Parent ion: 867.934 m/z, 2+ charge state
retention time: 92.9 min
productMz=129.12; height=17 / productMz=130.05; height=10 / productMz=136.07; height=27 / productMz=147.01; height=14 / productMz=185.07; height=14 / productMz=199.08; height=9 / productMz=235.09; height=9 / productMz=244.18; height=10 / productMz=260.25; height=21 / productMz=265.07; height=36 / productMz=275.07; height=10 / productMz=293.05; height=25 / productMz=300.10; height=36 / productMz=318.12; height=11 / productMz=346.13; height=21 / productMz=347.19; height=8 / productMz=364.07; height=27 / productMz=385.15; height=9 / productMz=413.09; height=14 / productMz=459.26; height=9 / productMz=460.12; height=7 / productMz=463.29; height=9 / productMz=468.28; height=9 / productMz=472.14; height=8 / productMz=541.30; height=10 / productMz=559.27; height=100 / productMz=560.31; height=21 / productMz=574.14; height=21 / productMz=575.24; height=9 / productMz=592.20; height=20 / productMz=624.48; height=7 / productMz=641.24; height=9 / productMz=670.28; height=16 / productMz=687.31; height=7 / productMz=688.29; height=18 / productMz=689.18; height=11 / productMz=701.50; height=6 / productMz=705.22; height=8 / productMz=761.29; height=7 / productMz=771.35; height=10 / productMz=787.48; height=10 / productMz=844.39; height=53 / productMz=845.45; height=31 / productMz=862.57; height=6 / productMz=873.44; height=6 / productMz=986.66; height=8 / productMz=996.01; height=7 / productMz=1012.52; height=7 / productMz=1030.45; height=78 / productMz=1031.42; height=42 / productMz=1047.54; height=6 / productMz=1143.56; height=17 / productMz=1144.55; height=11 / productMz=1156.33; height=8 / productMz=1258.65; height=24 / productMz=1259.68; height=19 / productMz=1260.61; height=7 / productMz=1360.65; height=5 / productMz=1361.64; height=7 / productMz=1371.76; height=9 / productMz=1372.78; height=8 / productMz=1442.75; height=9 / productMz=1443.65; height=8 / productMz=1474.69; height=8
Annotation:
mz,ion
147.01,y1
260.25,y2
559.27,y5
688.29,y6
787.48,y7
844.39,y8
1030.45,y9
1143.56,y10
1258.65,y11
1371.76,y12
1442.75,y13
293.05,b2
364.07,b3
592.20,b5
705.22,b6
1047.54,b9
1360.65,b12
129.12,y1-H2O
541.30,y5-H2O
670.28,y6-H2O
385.15,y7-H2O^2
1012.52,y9-H2O
275.07,b2-H2O
346.13,b3-H2O
459.26,b4-H2O
574.14,b5-H2O
687.31,b6-H2O
873.44,b7-H2O
265.07,a2
136.07,immonium Y
560.31,y5 M+1
575.24,b5-H2O M+1
845.45,y8 M+1
1031.42,y9 M+1
1144.55,y10 M+1
1259.68,y11 M+1
1372.78,y12 M+1
1443.65,y13 M+1
Sequence: EYALDIWGVEPSDLK
How sure: near certain
Modified residues: none
Elemental formula: C80H119N17O26
Theoretical neutral mass: 1733.8512 Da
Protein match: Alpha-1,4 glucan phosphorylase (pygl.L, A0A974C865)
Residues: 820-834
Stretches of unproven order: E1-Y2, P11-S12

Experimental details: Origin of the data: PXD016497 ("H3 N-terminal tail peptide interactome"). Sample origin: Xenopus laevis. Experimental condition: material: egg extract; extract: biotinylated H3.3 N-terminal tail peptide pull-down, streptavidin beads. Protein cleavage by trypsin. MS/MS on Orbitrap Fusion, fragmentation by HCD. Expect fragment mass errors of up to 0.5 m/z.